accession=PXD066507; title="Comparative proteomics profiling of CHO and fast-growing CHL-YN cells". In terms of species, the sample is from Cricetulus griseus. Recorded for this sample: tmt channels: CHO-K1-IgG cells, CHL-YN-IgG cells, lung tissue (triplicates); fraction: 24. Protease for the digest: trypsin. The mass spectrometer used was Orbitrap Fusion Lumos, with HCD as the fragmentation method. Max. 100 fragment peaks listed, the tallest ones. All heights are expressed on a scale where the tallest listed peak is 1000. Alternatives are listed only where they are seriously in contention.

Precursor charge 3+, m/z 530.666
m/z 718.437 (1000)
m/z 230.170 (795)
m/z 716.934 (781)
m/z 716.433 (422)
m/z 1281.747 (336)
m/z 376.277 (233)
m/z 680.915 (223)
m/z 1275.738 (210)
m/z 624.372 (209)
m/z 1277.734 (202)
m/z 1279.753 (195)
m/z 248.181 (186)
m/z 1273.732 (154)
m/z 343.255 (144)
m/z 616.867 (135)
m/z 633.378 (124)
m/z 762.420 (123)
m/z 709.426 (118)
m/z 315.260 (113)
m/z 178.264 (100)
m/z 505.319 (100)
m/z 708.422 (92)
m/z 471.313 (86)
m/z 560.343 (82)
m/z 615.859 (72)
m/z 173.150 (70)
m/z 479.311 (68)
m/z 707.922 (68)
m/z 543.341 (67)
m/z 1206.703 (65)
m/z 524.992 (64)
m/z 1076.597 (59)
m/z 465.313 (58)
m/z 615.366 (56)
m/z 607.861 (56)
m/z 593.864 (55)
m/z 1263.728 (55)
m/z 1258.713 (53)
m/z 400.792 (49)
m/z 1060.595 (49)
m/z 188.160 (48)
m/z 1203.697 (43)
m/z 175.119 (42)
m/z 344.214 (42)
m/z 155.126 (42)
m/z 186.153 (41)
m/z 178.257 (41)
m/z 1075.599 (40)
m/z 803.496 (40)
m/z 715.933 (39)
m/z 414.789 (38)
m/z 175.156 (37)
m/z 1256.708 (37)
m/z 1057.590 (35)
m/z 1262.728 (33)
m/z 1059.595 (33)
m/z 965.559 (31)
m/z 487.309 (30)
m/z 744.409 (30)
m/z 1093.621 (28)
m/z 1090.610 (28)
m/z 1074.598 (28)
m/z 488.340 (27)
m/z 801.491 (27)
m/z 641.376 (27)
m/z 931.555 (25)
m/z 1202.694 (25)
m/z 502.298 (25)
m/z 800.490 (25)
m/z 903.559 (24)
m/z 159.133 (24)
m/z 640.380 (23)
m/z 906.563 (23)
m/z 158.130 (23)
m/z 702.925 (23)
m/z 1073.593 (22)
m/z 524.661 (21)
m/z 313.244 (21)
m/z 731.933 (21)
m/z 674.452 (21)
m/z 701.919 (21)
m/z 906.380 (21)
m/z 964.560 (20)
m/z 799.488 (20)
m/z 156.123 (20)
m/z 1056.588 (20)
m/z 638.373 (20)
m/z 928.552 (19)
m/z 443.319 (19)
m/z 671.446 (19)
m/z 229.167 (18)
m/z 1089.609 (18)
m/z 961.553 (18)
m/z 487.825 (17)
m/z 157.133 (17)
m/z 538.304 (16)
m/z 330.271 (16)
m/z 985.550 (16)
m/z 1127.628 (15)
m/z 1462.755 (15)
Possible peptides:
* [TMT6plex]-LQK[TMT6plex]EQEK[TMT6plex] (0.99)
Modified residues: a TMT 6/10/11-plex tag on the N-terminus, a TMT 6/10/11-plex tag on K3 and a TMT 6/10/11-plex tag on K7
Backbone bonds with an ion: 6 of 6
Ions assigned: 230.170 = whole tag, 376.277 = y1, 624.372 = y6++, 343.255 = b1, 633.378 = y3, 762.420 = y4, 315.260 = a1, 505.319 = y2, 471.313 = b2, 560.343 = y5++, 615.859 = y6-NH3++, 479.311 = b4++, 543.341 = b5++, 524.992 = parent-NH3+++, 615.366 = y3-H2O, 607.861 = b6++, 414.789 = b3++, 487.309 = y2-H2O, 744.409 = y4-H2O, 524.661 = parent-H2O+++, 443.319 = a2